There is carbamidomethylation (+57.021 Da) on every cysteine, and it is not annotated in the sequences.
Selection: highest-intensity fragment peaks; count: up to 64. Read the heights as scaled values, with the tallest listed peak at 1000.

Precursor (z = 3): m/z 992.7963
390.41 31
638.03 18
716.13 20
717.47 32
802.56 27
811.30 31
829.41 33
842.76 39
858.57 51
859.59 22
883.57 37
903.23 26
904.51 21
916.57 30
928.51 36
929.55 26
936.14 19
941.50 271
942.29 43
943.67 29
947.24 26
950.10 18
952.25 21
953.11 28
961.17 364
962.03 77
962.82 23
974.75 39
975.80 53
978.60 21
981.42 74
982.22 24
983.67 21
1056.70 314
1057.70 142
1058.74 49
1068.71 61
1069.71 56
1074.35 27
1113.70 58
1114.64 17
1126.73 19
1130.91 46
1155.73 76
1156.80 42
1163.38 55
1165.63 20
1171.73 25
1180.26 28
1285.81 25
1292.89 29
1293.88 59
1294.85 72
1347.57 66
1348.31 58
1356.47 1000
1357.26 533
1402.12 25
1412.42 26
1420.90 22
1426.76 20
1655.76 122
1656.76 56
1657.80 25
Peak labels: y3 = 390.41 | y6 = 717.47 | y19^2 = 1113.70 | y23^2 = 1356.47 | b9 = 978.60 | b16^2 = 961.17 | b20^2 = 1180.26 | y8-H2O or y24-H2O^3 = 941.50 | y9 or y17^2 = 1056.70
Peptide: HQPCEVGGLWEHCTNDPEIVLDSKR [0.99]
Elemental formula: C126H194N38O42S2 | Calculated mass: 2975.3654 Da | Precursor error: +0.6 ppm | Intensity explained: 44% | Residues whose order the peaks leave open: H1-Q2, P3-V6, G7-L9, W10-D16, P17-I19, L21-D22, S23-R25

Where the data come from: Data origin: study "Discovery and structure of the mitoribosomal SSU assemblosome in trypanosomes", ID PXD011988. The sample was sourced from Trypanosoma brucei brucei TREU927. Sample details: strain: TREU927; material: affinity-purified mitoribosomal small subunit assembly intermediate. The peptides come from proteins digested with trypsin. Acquisition was done on LTQ Orbitrap Elite. Expect fragment mass errors of up to 0.5 m/z.